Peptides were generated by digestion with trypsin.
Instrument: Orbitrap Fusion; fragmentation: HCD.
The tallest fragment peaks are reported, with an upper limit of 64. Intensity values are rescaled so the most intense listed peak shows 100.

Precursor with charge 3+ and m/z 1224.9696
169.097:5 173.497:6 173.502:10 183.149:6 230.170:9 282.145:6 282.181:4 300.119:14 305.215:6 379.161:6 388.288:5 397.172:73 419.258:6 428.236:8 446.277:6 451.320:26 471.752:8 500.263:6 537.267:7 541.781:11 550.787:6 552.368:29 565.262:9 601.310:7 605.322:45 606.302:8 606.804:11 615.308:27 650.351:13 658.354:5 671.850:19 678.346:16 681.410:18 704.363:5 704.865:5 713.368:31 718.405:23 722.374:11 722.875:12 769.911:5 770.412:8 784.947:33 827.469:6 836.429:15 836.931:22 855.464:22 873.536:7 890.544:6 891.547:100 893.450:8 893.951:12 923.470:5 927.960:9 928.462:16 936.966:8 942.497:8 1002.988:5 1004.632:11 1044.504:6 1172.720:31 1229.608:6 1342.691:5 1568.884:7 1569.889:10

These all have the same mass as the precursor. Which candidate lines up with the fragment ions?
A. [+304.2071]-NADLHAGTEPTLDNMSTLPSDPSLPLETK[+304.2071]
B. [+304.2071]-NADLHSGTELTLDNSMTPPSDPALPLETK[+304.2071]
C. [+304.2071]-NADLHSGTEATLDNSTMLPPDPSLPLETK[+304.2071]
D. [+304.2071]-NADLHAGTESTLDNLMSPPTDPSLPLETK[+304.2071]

Candidate B, [+304.2071]-NADLHSGTELTLDNSMTPPSDPALPLETK[+304.2071]. Ion types: b and y; matched: 11 for A, 26 for B, 17 for C and 11 for D.

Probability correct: 99%
Peak identities: y1 +K[+304.2071] = 451.320, y2 +T = 552.368, y3 +E = 681.410, y5 +PL = 891.547, y5++ = 446.277, y6 +L = 1004.632, y8 +PA = 1172.720, y12 = 1568.884, y12++ = 784.947, b1 +[+304.2071]-N = 419.258, b3 +AD = 605.322, b4 +L = 718.405, b5 +H = 855.464, b5++ = 428.236, b6 +S = 942.497, b6++ = 471.752, b7++ +G = 500.263, b8++ +T = 550.787, b9 +E = 1229.608, b9++ = 615.308, b10 +L = 1342.691, b10++ = 671.850, b11++ +T = 722.374, b13++ +LD = 836.429, b14++ +N = 893.450, b15++ +S = 936.966, y5-H2O = 873.536, b8-H2O++ = 541.781, b9-H2O++ = 606.302, b11-H2O++ = 713.368, b12-H2O++ = 769.911, b15-H2O++ = 927.960, b15-NH3++ = 928.462, b17-NH3++ = 1044.504, a5 = 827.469, PA internal = 169.097, PPS internal = 282.145, PAL internal = 282.181, PSD internal = 300.119, PPSD internal = 397.172, PPSDPA internal = 565.262, cleaved tag = 305.215, b9-H2O++ iso1 = 606.804, b11++ iso1 = 722.875, b12-H2O++ iso1 = 770.412, b13++ iso1 = 836.931, b14++ iso1 = 893.951, y12 iso1 = 1569.889